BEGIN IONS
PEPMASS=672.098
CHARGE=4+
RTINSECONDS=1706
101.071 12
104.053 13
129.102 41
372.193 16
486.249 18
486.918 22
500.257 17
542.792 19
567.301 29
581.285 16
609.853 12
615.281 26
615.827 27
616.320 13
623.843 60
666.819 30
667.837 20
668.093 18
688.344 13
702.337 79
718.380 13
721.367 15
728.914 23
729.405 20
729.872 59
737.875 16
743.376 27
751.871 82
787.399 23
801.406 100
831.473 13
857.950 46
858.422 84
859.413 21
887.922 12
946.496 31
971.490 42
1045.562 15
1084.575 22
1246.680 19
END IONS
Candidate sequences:
#1 RDDGSVLRFDGNAVVIIDKDNNPR (0.90)
PTMs: none | Chemical formula: C113H185N37O39 | Matched intensity: 49% | Bond coverage: 9 of 23 | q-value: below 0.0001 | Source protein: Large ribosomal subunit protein uL14 (rplN, B2UMS9) | Organism: Akkermansia muciniphila | Measured neutral mass: 2684.363 Da
Explained peaks: 372.193 (b(7)++), 486.249 (y(8)++), 500.257 (y(4)), 542.792 (y(9)++), 581.285 (b(10)++), 615.281 (y(5)), 666.819 (b(12)++), 667.837 (precursor-NH3++++), 668.093 (precursor-NH3++++ isotope), 702.337 (b(13)++), 743.376 (b(7)), 751.871 (b(14)++), 801.406 (b(15)++), 857.950 (b(16)++), 971.490 (y(8)), 1084.575 (y(9))
Likely co-fragmented peptide: TKDYVIRQELPLQSNDPMNAVDLDTAQKR, charge 5, m/z 672.55; its peaks: 718.380 (y(6)), 831.473 (y(7)), 946.496 (y(8)), 1045.562 (y(9)), 1246.680 (b(10))

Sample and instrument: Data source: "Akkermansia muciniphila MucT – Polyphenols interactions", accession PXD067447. Species sampled: Akkermansia muciniphila ATCC BAA-835. The sample: strain: MucT (ATCC BAA-835); material: cells; medium: basal medium; treatment: vehicle control; time: 12 h. Protein digestion was performed with trypsin. Acquisition: HCD on Orbitrap Exploris 480.